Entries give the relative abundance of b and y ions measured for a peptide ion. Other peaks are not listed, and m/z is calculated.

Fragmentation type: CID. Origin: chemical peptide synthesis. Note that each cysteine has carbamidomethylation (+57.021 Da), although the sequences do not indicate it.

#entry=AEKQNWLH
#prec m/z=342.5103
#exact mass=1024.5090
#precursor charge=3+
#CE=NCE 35
1. (156.077,6) y_1
2. (165.095,3) b_3^2+
3. (201.087,14) b_2
4. (228.124,3) y_3^2+
5. (229.124,1) b_4^2+
6. (269.161,16) y_2
7. (285.145,3) y_4^2+
8. (286.145,3) b_5^2+
9. (379.185,5) b_6^2+
10. (413.222,100) y_6^2+
11. (455.240,10) y_3
12. (457.241,3) b_4
13. (477.743,44) y_7^2+
14. (569.283,2) y_4
15. (571.283,1) b_5
END

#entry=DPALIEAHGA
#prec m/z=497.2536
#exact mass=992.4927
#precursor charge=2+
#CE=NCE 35
1. (213.087,10) b_2
2. (284.124,41) b_3
3. (299.153,2) y_6^2+
4. (355.172,9) y_4
5. (391.214,6) y_8^2+
6. (397.208,54) b_4
7. (424.219,11) b_8^2+
8. (439.740,19) y_9^2+
9. (452.730,10) b_9^2+
10. (484.215,30) y_5
11. (510.292,18) b_5
12. (597.299,100) y_6
13. (639.335,25) b_6
14. (710.383,30) y_7
15. (781.420,12) y_8
16. (847.431,3) b_8
END

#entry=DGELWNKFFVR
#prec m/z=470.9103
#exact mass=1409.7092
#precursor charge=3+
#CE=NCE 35
1. (173.056,4) b_2
2. (175.119,7) y_1
3. (211.132,6) y_3^2+
4. (274.187,22) y_2
5. (284.666,19) y_4^2+
6. (302.098,13) b_3
7. (348.713,8) y_5^2+
8. (405.735,86) y_6^2+
9. (415.182,42) b_4
10. (421.256,90) y_3
11. (422.203,92) b_7^2+
12. (495.738,26) b_8^2+
13. (498.774,57) y_7^2+
14. (555.316,60) y_8^2+
15. (568.324,100) y_4
16. (569.272,51) b_9^2+
17. (601.262,39) b_5
18. (618.806,3) b_10^2+
19. (619.838,19) y_9^2+
20. (648.348,12) y_10^2+
21. (696.419,1) y_5
22. (715.305,4) b_6
23. (810.462,1) y_6
24. (843.400,7) b_7
25. (990.468,2) b_8
END

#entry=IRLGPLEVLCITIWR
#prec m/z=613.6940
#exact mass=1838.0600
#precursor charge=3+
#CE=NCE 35
1. (175.119,2) y_1
2. (270.192,4) b_2
3. (288.169,2) y_4^2+
4. (344.711,3) y_5^2+
5. (361.198,52) y_2
6. (383.277,7) b_3
7. (390.242,5) b_7^2+
8. (424.726,21) y_6^2+
9. (440.298,48) b_4
10. (474.282,57) y_3
11. (481.268,24) y_7^2+
12. (496.319,34) b_9^2+
13. (530.802,21) y_8^2+
14. (537.351,3) b_5
15. (575.330,78) y_4
16. (576.334,100) b_10^2+
17. (595.324,21) y_9^2+
18. (632.876,45) b_11^2+
19. (650.435,5) b_6
20. (651.866,2) y_10^2+
21. (683.400,53) b_12^2+
22. (688.414,40) y_5
23. (700.392,2) y_11^2+
24. (739.942,34) b_13^2+
25. (779.477,14) b_7
26. (785.445,3) y_13^2+
27. (832.981,10) b_14^2+
28. (848.445,74) y_6
29. (863.495,1) y_14^2+
30. (878.546,33) b_8
31. (961.529,17) y_7
32. (991.630,12) b_9
33. (1060.597,3) y_8
34. (1151.661,4) b_10
END

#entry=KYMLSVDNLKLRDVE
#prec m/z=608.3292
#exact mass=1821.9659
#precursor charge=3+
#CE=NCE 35
1. (247.129,5) y_2
2. (292.166,2) b_2
3. (380.222,2) y_6^2+
4. (423.206,2) b_3
5. (436.764,1) y_7^2+
6. (476.234,1) b_8^2+
7. (493.785,13) y_8^2+
8. (518.257,5) y_4
9. (532.776,2) b_9^2+
10. (536.290,3) b_4
11. (551.299,3) y_9^2+
12. (596.823,6) b_10^2+
13. (600.833,2) y_10^2+
14. (623.322,2) b_5
15. (631.341,11) y_5
16. (644.349,15) y_11^2+
17. (700.891,23) y_12^2+
18. (722.391,2) b_6
19. (731.416,2) b_12^2+
20. (759.436,8) y_6
21. (766.411,53) y_13^2+
22. (788.929,4) b_13^2+
23. (837.417,13) b_7
24. (838.464,28) b_14^2+
25. (847.943,100) y_14^2+
26. (951.460,2) b_8
27. (986.563,2) y_8
28. (1064.544,2) b_9
29. (1101.590,2) y_9
END

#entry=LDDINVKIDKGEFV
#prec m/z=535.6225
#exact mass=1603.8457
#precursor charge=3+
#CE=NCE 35
1. (229.118,8) b_2
2. (344.145,3) b_3
3. (468.263,3) y_8^2+
4. (513.777,7) b_9^2+
5. (517.798,3) y_9^2+
6. (574.819,11) y_10^2+
7. (631.361,12) y_11^2+
8. (670.341,2) b_6
9. (688.875,63) y_12^2+
10. (694.341,2) y_6
11. (744.391,5) b_13^2+
12. (746.388,100) y_13^2+
13. (798.436,1) b_7
14. (807.425,4) y_7
END

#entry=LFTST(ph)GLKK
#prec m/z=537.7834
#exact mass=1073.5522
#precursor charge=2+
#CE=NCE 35
1. (261.160,31) b_2
2. (275.208,3) y_2
3. (313.667,2) y_5^2+
4. (357.183,1) y_6^2+
5. (362.207,12) b_3
6. (388.292,2) y_3
7. (407.707,18) y_7^2+
8. (445.313,24) y_4
9. (449.239,1) b_4
10. (464.731,3) b_8^2+
11. (481.241,26) y_8^2+
12. (626.327,5) y_5
13. (687.275,1) b_6
14. (713.359,19) y_6
15. (800.359,3) b_7
16. (814.407,100) y_7
17. (928.454,4) b_8
18. (961.475,5) y_8
END

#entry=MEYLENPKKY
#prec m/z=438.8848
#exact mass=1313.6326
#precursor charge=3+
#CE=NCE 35
1. (182.081,2) y_1
2. (261.090,23) b_2
3. (268.166,1) y_4^2+
4. (310.176,4) y_2
5. (325.187,6) y_5^2+
6. (389.708,5) y_6^2+
7. (424.154,3) b_3
8. (446.250,14) y_7^2+
9. (527.782,79) y_8^2+
10. (535.324,3) y_4
11. (567.287,1) b_9^2+
12. (592.303,100) y_9^2+
13. (649.367,3) y_5
14. (778.409,2) y_6
END

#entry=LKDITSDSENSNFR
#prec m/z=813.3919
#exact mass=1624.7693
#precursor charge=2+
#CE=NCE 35
1. (242.186,3) b_2
2. (322.187,3) y_2
3. (357.213,12) b_3
4. (436.230,3) y_3
5. (470.297,9) b_4
6. (523.262,8) y_4
7. (571.345,8) b_5
8. (637.305,18) y_5
9. (658.377,6) b_6
10. (726.336,2) b_13^2+
11. (756.850,30) y_13^2+
12. (766.348,12) y_6
13. (773.404,27) b_7
14. (853.380,58) y_7
15. (860.436,3) b_8
16. (968.407,27) y_8
17. (989.479,8) b_9
18. (1055.439,67) y_9
19. (1103.521,5) b_10
20. (1156.487,100) y_10
21. (1190.554,2) b_11
22. (1269.571,29) y_11
23. (1304.596,3) b_12
24. (1384.598,61) y_12
25. (1451.665,4) b_13
END